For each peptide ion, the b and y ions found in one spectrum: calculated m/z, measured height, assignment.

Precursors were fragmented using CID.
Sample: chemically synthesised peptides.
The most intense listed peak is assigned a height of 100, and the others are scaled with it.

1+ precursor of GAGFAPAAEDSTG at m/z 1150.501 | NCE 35
- 501.2456: 2 <b_6+>
- 572.2827: 6 <b_7+>
- 579.2256: 2 <y_6+>
- 643.3198: 7 <b_8+>
- 747.3156: 100 <y_8+>
- 772.3624: 12 <b_9+>
- 818.3527: 26 <y_9+>
- 887.3893: 15 <b_10+>
- 965.4211: 2 <y_10+>
- 974.4214: 13 <b_11+>
- 1022.4425: 14 <y_11+>
- 1075.4691: 21 <b_12+>

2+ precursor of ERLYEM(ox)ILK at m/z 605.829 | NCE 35
- 260.1969: 25 <y_2+>
- 286.1510: 5 <b_2+>
- 373.2809: 9 <y_3+>
- 399.2350: 5 <b_3+>
- 406.7148: 1 <y_6++>
- 419.6918: 15 <b_6++>
- 463.2568: 2 <y_7++>
- 476.2339: 24 <b_7++>
- 520.3163: 18 <y_4+>
- 532.7759: 9 <b_8++>
- 541.3074: 100 <y_8++>
- 562.2984: 16 <b_4+>
- 649.3589: 5 <y_5+>
- 691.3409: 26 <b_5+>
- 812.4222: 2 <y_6+>
- 838.3763: 32 <b_6+>
- 925.5063: 9 <y_7+>
- 951.4604: 73 <b_7+>
- 1064.5444: 65 <b_8+>
- 1081.6074: 1 <y_8+>

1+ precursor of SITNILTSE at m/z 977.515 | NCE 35
- 302.1711: 1 <b_3+>
- 336.1401: 4 <y_3+>
- 416.2140: 11 <b_4+>
- 449.2242: 17 <y_4+>
- 529.2980: 83 <b_5+>
- 562.3083: 15 <y_5+>
- 642.3821: 93 <b_6+>
- 676.3512: 15 <y_6+>
- 743.4298: 100 <b_7+>
- 777.3989: 59 <y_7+>
- 830.4618: 99 <b_8+>

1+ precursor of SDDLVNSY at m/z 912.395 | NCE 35
- 318.0932: 20 <b_3+>
- 383.1561: 10 <y_3+>
- 431.1772: 30 <b_4+>
- 482.2245: 13 <y_4+>
- 530.2457: 100 <b_5+>
- 595.3086: 4 <y_5+>
- 644.2886: 39 <b_6+>
- 710.3356: 5 <y_6+>
- 731.3206: 95 <b_7+>

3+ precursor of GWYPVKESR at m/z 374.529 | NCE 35
- 244.1080: 16 <b_2+>
- 358.2085: 8 <y_6++>
- 366.1974: 2 <b_6++>
- 430.7187: 2 <b_7++>
- 439.7402: 100 <y_7++>

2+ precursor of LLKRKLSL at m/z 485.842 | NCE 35
- 219.1339: 9 <y_2+>
- 227.1754: 9 <b_2+>
- 332.2180: 2 <y_3+>
- 355.2704: 6 <b_3+>
- 372.7581: 28 <y_6++>
- 376.7789: 20 <b_6++>
- 420.2949: 56 <b_7++>
- 429.3002: 100 <y_7++>
- 460.3130: 5 <y_4+>
- 511.3715: 4 <b_4+>
- 616.4141: 10 <y_5+>
- 639.4664: 10 <b_5+>
- 744.5090: 24 <y_6+>
- 752.5505: 16 <b_6+>
- 857.5931: 4 <y_7+>

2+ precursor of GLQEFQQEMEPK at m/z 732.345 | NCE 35
- 244.1656: 33 <y_2+>
- 299.1714: 6 <b_3+>
- 373.2082: 24 <y_3+>
- 381.1786: 2 <y_6++>
- 428.2140: 8 <b_4+>
- 445.2078: 2 <y_7++>
- 504.2487: 14 <y_4+>
- 518.7421: 1 <y_8++>
- 575.2824: 17 <b_5+>
- 633.2913: 20 <y_5+>
- 647.2926: 54 <y_10++>
- 703.3409: 16 <b_6+>
- 761.3498: 26 <y_6+>
- 831.3995: 12 <b_7+>
- 889.4084: 32 <y_7+>
- 960.4421: 10 <b_8+>
- 1036.4768: 32 <y_8+>
- 1091.4827: 52 <b_9+>
- 1165.5194: 29 <y_9+>
- 1220.5253: 100 <b_10+>
- 1293.5780: 3 <y_10+>
- 1317.5780: 2 <b_11+>

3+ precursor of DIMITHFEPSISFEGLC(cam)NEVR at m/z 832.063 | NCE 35
- 274.1874: 10 <y_2+>
- 360.1588: 2 <b_3+>
- 395.6974: 2 <y_6++>
- 403.2299: 7 <y_3+>
- 424.2082: 1 <y_7++>
- 473.2428: 3 <b_4+>
- 488.7295: 4 <y_8++>
- 517.2729: 28 <y_4+>
- 542.7603: 2 <b_9++>
- 562.2637: 8 <y_9++>
- 574.2905: 2 <b_5+>
- 586.2762: 3 <b_10++>
- 605.7797: 10 <y_10++>
- 642.8183: 8 <b_11++>
- 662.3217: 11 <y_11++>
- 677.3035: 90 <y_5+>
- 686.3343: 14 <b_12++>
- 705.8377: 1 <y_12++>
- 711.3494: 4 <b_6+>
- 754.3641: 42 <y_13++>
- 759.8685: 13 <b_13++>
- 790.3876: 28 <y_6+>
- 818.8854: 1 <y_14++>
- 824.3898: 2 <b_14++>
- 847.4091: 100 <y_7+>
- 852.9005: 37 <b_15++>
- 858.4178: 5 <b_7+>
- 892.4196: 2 <y_15++>
- 909.4426: 59 <b_16++>
- 960.9491: 7 <y_16++>
- 976.4517: 44 <y_8+>
- 987.4604: 75 <b_8+>
- 989.4579: 48 <b_17++>
- 1011.4729: 5 <y_17++>
- 1046.4794: 15 <b_18++>
- 1068.0149: 3 <y_18++>
- 1084.5132: 2 <b_9+>
- 1111.0006: 49 <b_19++>
- 1123.5200: 12 <y_9+>
- 1133.5352: 7 <y_19++>
- 1160.5349: 88 <b_20++>
- 1171.5452: 8 <b_10+>
- 1210.5521: 18 <y_10+>
- 1284.6293: 31 <b_11+>
- 1371.6613: 9 <b_12+>
- 1518.7297: 3 <b_13+>
- 1647.7723: 2 <b_14+>

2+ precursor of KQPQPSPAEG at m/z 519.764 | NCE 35
- 205.0819: 3 <y_2+>
- 257.1608: 5 <b_2+>
- 276.1190: 1 <y_3+>
- 354.2136: 1 <b_3+>
- 373.1718: 15 <y_4+>
- 382.2085: 1 <b_7++>
- 417.7271: 2 <b_8++>
- 460.2038: 2 <y_5+>
- 482.2484: 4 <b_9++>
- 482.2722: 100 <b_4+>
- 557.2566: 28 <y_6+>
- 579.3250: 2 <b_5+>
- 666.3569: 25 <b_6+>
- 685.3151: 5 <y_7+>
- 782.3679: 29 <y_8+>
- 834.4468: 11 <b_8+>

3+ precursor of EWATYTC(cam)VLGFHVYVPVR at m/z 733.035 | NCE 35
- 316.1292: 2 <b_2+>
- 371.2401: 3 <y_3+>
- 435.2532: 4 <y_7++>
- 470.3085: 15 <y_4+>
- 488.2140: 1 <b_4+>
- 508.7874: 3 <y_8++>
- 537.2982: 26 <y_9++>
- 593.8402: 10 <y_10++>
- 633.3719: 8 <y_5+>
- 643.3744: 3 <y_11++>
- 651.2773: 1 <b_5+>
- 723.3897: 23 <y_12++>
- 773.9136: 100 <y_13++>
- 855.4453: 77 <y_14++>
- 905.9691: 42 <y_15++>
- 941.4876: 34 <y_16++>

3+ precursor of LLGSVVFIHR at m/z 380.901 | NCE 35
- 227.1754: 15 <b_2+>
- 286.6688: 2 <y_4++>
- 312.1779: 2 <y_2+>
- 336.2030: 2 <y_5++>
- 425.2619: 1 <y_3+>
- 429.2532: 1 <y_7++>
- 457.7640: 100 <y_8++>
- 514.3060: 21 <y_9++>
- 572.3303: 3 <y_4+>

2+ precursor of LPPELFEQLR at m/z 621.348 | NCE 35
- 211.1441: 8 <b_2+>
- 416.2616: 3 <y_3+>
- 437.2395: 3 <b_4+>
- 516.2797: 37 <y_8++>
- 545.3042: 5 <y_4+>
- 550.3235: 6 <b_5+>
- 564.8060: 100 <y_9++>
- 692.3726: 11 <y_5+>
- 697.3920: 4 <b_6+>
- 805.4567: 6 <y_6+>
- 826.4345: 2 <b_7+>
- 934.4993: 3 <y_7+>
- 954.4931: 1 <b_8+>
- 1031.5520: 73 <y_8+>
- 1067.5771: 2 <b_9+>

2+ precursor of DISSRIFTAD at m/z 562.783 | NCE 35
- 205.0819: 14 <y_2+>
- 229.1183: 17 <b_2+>
- 306.1296: 35 <y_3+>
- 316.1503: 3 <b_3+>
- 448.7273: 18 <y_8++>
- 453.1980: 30 <y_4+>
- 460.7455: 8 <b_8++>
- 496.2640: 100 <b_9++>
- 672.3675: 40 <b_6+>
- 722.3832: 4 <y_6+>
- 809.4152: 8 <y_7+>
- 819.4359: 91 <b_7+>
- 896.4472: 68 <y_8+>
- 920.4836: 41 <b_8+>
- 991.5208: 8 <b_9+>

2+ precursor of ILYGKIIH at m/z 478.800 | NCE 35
- 156.0768: 10 <y_1+>
- 227.1754: 23 <b_2+>
- 269.1608: 3 <y_2+>
- 344.7232: 4 <b_6++>
- 365.7159: 59 <y_6++>
- 382.2449: 3 <y_3+>
- 390.2387: 4 <b_3+>
- 422.2580: 31 <y_7++>
- 447.2602: 2 <b_4+>
- 510.3398: 3 <y_4+>
- 567.3613: 21 <y_5+>
- 575.3552: 8 <b_5+>
- 688.4392: 4 <b_6+>
- 730.4246: 100 <y_6+>
- 801.5233: 19 <b_7+>
- 843.5087: 5 <y_7+>